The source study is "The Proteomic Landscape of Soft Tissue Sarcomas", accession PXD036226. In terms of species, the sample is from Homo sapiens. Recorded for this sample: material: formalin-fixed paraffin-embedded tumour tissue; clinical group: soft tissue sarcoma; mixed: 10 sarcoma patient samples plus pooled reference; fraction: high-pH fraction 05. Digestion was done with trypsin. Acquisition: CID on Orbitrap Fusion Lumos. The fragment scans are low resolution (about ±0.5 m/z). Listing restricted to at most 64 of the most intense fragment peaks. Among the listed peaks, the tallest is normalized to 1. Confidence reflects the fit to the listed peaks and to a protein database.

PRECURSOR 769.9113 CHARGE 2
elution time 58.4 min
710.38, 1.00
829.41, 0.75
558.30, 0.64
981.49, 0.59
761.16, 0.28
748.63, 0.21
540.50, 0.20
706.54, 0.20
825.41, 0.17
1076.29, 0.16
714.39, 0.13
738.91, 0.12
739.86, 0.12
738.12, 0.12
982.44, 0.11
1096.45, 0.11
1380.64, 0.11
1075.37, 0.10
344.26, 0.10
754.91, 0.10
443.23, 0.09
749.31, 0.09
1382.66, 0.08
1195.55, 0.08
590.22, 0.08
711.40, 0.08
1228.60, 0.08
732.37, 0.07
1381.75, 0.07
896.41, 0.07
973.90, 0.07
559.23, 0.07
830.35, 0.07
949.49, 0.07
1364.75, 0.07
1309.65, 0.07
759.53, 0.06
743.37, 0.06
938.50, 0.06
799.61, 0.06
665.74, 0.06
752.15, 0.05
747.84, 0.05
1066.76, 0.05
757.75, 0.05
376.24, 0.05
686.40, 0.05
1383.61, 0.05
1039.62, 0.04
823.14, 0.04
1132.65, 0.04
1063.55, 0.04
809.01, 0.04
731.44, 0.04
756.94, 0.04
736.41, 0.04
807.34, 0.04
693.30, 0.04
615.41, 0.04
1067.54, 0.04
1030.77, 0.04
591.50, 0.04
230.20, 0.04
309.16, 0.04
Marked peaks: 344.26 -> b1; 443.23 -> b2; 558.30 -> b3; 559.23 -> b3 isotope; 615.41 -> b4; 686.40 -> a5; 693.30 -> y6-NH3; 710.38 -> y6; 711.40 -> y6 isotope; 714.39 -> b5; 761.16 -> precursor-H2O 2+; 807.34 -> y7-H2O; 825.41 -> y7; 829.41 -> b6; 830.35 -> b6 isotope; 981.49 -> y9; 982.44 -> y9 isotope; 1063.55 -> b8; 1096.45 -> y10; 1132.65 -> b9-H2O; 1195.55 -> y11; 1364.75 -> b11
Assignment: [TMT6plex]-NVDGVN[Deamidated]YASITR
P(correct): 0.99
PTMs: a TMT 6/10/11-plex tag on the N-terminus and deamidation on N6 | Elemental formula: C63[13C]4H108N17[15N]O23 | Monoisotopic mass: 1537.7939 Da | Mass error: +9.2 ppm | Share of listed intensity explained: 59% | Source protein: Cathepsin Z (CTSZ, Q9UBR2) | Residues: 70-81 | Species: Homo sapiens | Measured neutral mass: 1537.808 Da | Order not shown by the fragments: Y7-A8, S9-T11